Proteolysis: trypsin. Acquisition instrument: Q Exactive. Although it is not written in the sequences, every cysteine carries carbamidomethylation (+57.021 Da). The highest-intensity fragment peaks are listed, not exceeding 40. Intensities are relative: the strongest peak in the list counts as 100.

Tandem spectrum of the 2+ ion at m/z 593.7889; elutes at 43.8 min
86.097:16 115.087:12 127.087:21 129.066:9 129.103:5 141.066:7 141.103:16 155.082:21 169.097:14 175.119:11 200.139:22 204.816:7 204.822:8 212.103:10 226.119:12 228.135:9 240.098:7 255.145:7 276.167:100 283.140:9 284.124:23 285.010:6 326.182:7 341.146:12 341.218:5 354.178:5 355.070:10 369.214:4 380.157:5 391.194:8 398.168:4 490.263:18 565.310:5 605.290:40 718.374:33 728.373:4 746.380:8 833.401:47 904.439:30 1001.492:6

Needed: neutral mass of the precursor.
The expression (m/z − 1.00728) × 2 evaluates to 1185.563 Da.

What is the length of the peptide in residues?
Residues: 12.

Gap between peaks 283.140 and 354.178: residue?
The interval measures 71.038 and matches alanine (A), residue mass 71.037.

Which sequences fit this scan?
AGGPADIDVDTR
Certainty: almost certain

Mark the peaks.
imm L/I	86.097
GP-CO internal	127.087
b2	129.066
PA-CO internal	141.103
GP internal	155.082
PA internal	169.097
y1	175.119
GGP internal	212.103
GPA internal	226.119
a4	255.145
y2	276.167
b4	283.140
PAD internal	284.124
a5	326.182
GPAD internal	341.146
b5	354.178
y3	391.194
y4	490.263
y5	605.290
y6	718.374
y7	833.401
y8	904.439
y9	1001.492

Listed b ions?
b2, b4 and b5.

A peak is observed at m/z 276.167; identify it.
The ion at m/z 276.167 is y2, corresponding to the last 2 residues (TR), charge 1+.

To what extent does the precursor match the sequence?
The error is +0.6 ppm relative to the theoretical m/z of 593.7886.